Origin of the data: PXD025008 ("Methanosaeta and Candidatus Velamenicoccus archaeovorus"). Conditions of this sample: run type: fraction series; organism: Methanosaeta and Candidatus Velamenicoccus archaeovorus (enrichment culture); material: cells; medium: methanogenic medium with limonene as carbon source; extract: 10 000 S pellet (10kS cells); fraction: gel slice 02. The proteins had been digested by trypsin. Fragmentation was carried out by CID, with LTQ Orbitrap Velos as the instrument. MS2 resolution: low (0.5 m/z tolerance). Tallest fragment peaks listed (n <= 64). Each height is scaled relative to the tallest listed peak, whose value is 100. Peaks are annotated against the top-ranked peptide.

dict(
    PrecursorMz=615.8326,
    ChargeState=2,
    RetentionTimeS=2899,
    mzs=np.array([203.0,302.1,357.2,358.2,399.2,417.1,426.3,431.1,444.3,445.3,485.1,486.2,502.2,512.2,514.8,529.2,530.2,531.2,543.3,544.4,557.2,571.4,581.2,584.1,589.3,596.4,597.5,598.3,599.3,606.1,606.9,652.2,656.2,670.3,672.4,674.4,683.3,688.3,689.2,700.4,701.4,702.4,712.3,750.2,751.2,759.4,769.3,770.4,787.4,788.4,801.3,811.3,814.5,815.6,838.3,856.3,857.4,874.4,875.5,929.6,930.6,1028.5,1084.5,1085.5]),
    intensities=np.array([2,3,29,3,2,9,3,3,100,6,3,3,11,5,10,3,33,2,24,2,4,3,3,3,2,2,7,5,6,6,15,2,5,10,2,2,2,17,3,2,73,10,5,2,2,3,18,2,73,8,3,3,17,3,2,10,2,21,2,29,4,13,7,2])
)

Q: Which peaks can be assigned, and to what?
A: 357.2 y3, 444.3 y4, 543.3 y5, 701.4 y7, 814.5 y8, 929.6 y9, 1028.5 y10, 514.8 y10^2+, 203.0 b2, 302.1 b3, 417.1 b4, 530.2 b5, 688.3 b7, 787.4 b8, 874.4 b9, 1084.5 b11, 426.3 y4-18, 596.4 y6-18, 683.3 y7-18, 399.2 b4-18, 512.2 b5-18, 599.3 b6-18, 670.3 b7-18, 769.3 b8-18, 856.3 b9-18, 502.2 a5, 589.3 a6, 606.9 precursor-18^2+, 358.2 y3 isotope, 445.3 y4 isotope, 531.2 b5 isotope, 544.4 y5 isotope, 689.2 b7 isotope, 702.4 y7 isotope, 770.4 b8-18 isotope, 788.4 b8 isotope, 815.6 y8 isotope, 857.4 b9-18 isotope, 875.5 b9 isotope, 930.6 y9 isotope, 1085.5 b11 isotope

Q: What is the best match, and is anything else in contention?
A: SDVDLSAVSPLK
Estimated probability: 0.99

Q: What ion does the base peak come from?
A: The peak at m/z 444.3 comes from y4, that is, the last 4 residues (SPLK), charge 1+.

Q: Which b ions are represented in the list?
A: b2, b3, b4, b5, b7, b8, b9 and b11.

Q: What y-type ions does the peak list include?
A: y3, y4, y5, y7, y8, y9 and y10.

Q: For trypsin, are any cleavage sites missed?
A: No, none.